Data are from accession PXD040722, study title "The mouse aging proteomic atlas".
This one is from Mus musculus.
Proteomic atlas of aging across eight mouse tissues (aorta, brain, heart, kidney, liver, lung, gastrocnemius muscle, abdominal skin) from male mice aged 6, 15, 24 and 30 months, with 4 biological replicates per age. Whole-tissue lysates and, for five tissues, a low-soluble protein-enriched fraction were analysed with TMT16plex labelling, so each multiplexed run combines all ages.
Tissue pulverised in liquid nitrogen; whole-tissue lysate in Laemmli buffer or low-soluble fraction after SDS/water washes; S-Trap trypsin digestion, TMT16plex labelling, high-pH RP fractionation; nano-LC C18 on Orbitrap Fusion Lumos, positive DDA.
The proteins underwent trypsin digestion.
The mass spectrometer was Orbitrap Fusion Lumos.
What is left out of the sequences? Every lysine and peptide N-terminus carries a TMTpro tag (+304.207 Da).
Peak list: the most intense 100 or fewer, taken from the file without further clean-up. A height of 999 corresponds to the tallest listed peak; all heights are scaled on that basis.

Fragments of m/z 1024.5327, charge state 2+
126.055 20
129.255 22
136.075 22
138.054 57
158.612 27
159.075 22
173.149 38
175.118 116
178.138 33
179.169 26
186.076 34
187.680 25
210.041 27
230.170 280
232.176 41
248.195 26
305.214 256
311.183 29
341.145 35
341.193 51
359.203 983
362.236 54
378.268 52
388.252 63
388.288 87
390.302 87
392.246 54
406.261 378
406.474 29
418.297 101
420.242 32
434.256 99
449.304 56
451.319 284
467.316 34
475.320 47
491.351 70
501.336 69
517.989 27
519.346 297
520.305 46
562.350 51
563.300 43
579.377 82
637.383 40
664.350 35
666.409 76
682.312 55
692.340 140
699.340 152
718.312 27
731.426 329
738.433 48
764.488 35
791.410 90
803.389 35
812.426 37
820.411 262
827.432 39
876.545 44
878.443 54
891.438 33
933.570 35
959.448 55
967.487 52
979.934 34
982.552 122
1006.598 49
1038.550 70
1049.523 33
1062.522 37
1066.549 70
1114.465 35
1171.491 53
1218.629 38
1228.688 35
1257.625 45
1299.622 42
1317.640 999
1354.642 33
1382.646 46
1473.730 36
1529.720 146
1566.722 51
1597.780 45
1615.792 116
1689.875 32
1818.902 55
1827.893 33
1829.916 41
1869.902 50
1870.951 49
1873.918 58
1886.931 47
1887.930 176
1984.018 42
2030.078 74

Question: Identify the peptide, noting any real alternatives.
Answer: TLPDPGTSYLPQDPSR
Match probability: 0.99

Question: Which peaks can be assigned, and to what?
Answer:
y1: 175.118
y3: 359.203
y6: 699.340
y7: 812.426
y9: 1062.522
y12: 1317.640
y14: 1529.720
b1: 406.261
b2: 519.346
b4: 731.426
b13: 1689.875
y3-18: 341.193
y6-17: 682.312
y12-18: 1299.622
b2-18: 501.336
b9-18: 1218.629
a1: 378.268
a2: 491.351
int. GT: 159.075
int. PQD: 341.145
imm Y: 136.075
tag ion: 305.214

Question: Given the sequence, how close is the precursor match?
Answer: The calculated m/z equals 1024.5346; accordingly, the error equals -1.9 ppm.